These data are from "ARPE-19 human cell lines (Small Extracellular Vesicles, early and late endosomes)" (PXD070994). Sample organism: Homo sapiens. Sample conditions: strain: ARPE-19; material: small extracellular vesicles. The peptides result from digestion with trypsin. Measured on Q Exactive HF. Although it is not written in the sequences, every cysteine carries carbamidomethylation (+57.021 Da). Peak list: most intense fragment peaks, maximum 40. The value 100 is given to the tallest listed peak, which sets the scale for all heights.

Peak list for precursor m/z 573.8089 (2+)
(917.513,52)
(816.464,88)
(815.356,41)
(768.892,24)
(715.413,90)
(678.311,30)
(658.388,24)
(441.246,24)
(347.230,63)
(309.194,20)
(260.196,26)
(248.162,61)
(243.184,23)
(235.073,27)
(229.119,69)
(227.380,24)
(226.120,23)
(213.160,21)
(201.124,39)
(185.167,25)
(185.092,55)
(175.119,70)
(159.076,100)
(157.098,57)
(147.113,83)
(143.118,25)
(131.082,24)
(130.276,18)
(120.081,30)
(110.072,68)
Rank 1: TGATTGELLQR
Probability: 99%
Alternative assignments: none found
Mods: none | Elemental formula: C47H83N15O18 | Mass error: -0.7 ppm | Bonds covered: 6 of 10 | From protein: Endothelin-2 (EDN2, P20800) | Position in protein: 136-146 | Species: Homo sapiens | Precursor neutral mass: 1145.603 Da | Stretches of unproven order: T1-G2, E7-Q10
Fragment ions: 131.082 = a2 | 159.076 = b2 | 175.119 = y1 | 658.388 = y5 | 715.413 = y6 | 816.464 = y7 | 917.513 = y8